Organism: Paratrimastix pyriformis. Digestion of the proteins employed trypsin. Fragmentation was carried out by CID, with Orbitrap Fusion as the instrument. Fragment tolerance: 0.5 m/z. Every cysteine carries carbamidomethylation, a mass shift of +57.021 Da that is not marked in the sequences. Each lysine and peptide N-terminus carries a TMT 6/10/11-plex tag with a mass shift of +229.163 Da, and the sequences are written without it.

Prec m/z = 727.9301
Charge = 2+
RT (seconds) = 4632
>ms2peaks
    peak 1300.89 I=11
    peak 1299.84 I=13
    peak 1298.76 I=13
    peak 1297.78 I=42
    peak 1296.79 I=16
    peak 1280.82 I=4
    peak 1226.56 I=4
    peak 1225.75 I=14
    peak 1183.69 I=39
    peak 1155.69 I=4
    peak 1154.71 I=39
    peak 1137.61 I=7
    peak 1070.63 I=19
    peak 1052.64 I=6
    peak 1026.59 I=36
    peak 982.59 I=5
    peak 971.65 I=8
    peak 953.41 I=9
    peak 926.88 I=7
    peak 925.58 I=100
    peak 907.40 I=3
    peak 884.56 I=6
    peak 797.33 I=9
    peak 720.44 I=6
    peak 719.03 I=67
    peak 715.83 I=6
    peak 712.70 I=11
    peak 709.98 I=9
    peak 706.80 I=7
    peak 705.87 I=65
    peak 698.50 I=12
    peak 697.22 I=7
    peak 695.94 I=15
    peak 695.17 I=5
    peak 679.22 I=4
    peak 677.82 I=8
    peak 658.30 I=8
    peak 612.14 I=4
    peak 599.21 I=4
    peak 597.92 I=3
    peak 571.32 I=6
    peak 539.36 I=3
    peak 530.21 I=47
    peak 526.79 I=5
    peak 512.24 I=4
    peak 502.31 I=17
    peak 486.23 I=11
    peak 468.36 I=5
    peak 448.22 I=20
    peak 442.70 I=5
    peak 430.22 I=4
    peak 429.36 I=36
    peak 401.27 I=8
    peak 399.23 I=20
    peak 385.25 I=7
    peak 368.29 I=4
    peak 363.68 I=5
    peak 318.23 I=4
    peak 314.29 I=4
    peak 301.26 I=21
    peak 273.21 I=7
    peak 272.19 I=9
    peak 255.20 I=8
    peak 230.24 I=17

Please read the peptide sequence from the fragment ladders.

Precursor (2+) at m/z 727.9301: neutral mass 1453.846 Da.

y fragments, read from the C-terminus, starting with one water and one proton (19.018):
y2 272.19: +253.17 = tentatively P + R, order unknown
y3 385.25: +113.06 = L/I
y? 571.32: +186.07 = tentatively W, or A + D, or E + G, or S + V, order unknown
y? 658.30: +86.98 = S
y? 925.58: +267.28 = a gap, not read here
y? 1026.59: +101.01 = T
y? 1154.71: +128.12 = Q
Taking the last y ion from MH+ leaves 300.14 = A with the terminal +229.16

b-ion series, N-terminus onward, starting at 1.007 (a proton):
b1 301.26: +300.25 = A with the terminal +229.16
b2 429.36: +128.10 = Q
b3 530.21: +100.85 = T
b? 884.56: +354.35 = a gap, not read here
b? 971.65: +87.09 = S
b? 1070.63: +98.98 = V
b? 1183.69: +113.06 = L/I
b? 1280.82: +97.13 = P
Remaining mass between the last b ion and MH+ - H2O: 156.02 = R

Together the steps give AQT(267.28 Da)SSVLPR, with each open stretch written as its mass. Read L as L or I.

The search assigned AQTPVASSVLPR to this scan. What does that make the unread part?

267.28: PVA, 267.158 by calculation
The peptide's calculated mass is 1453.846 Da.

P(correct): 99%
Labelled peaks:
255.20 → y(2)-NH3
272.19 → y(2)
301.26 → b(1)
368.29 → y(3)-NH3
385.25 → y(3)
401.27 → a(2)
429.36 → b(2)
430.22 → b(2) 13C
502.31 → a(3)
512.24 → b(3)-H2O
530.21 → b(3)
571.32 → y(5)
658.30 → y(6)
698.50 → a(5)
719.03 → prec-H2O++
884.56 → b(7)
925.58 → y(9)
971.65 → b(8)
1026.59 → y(10)
1052.64 → b(9)-H2O
1070.63 → b(9)
1137.61 → y(11)-NH3
1154.71 → y(11)
1183.69 → b(10)
1280.82 → b(11)